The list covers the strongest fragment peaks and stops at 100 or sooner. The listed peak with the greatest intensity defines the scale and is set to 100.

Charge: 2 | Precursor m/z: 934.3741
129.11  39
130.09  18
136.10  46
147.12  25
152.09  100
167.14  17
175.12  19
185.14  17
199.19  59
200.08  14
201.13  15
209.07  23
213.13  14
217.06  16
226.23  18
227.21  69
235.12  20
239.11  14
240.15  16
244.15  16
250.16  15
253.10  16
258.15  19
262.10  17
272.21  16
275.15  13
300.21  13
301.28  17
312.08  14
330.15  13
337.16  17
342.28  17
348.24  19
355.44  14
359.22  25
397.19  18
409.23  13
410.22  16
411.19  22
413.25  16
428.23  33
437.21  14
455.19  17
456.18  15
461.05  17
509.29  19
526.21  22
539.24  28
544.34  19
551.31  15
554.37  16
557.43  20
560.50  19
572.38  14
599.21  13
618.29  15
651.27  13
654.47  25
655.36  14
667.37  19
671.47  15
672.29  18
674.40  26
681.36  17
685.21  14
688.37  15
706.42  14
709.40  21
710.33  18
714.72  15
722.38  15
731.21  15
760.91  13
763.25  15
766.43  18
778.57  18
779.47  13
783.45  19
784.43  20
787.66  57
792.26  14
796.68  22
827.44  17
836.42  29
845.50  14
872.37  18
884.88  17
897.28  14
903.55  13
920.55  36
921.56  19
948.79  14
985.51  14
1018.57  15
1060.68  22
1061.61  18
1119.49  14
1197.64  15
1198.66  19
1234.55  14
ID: ILLDAQHES(ph)GRS(ph)SS(ph)K (40%); or ILLDAQHESGRS(ph)S(ph)S(ph)K (30%); or ILLDAQHES(ph)GRS(ph)S(ph)SK (15%); or ILLDAQHES(ph)GRSS(ph)S(ph)K (10%)
From protein: BCL2/adenovirus E1B 19 kDa protein-interacting protein 3 (Bnip3, O55003)
Neutral mass: 1866.734 Da
Explained peaks (first sequence): 147.12 y1 | 539.24 y8^2+ | 227.21 b2 | 455.19 b4 | 526.21 b5 | 654.47 b6 | 920.55 b8 | 129.11 y1-H2O | 763.25 y6-H2O | 199.19 a2 | 655.36 b6 isotope | 921.56 b8 isotope

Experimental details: Biological source: Mus musculus. Run on Orbitrap Fusion Lumos. Fragment masses are of low resolution, good to about 0.5 m/z.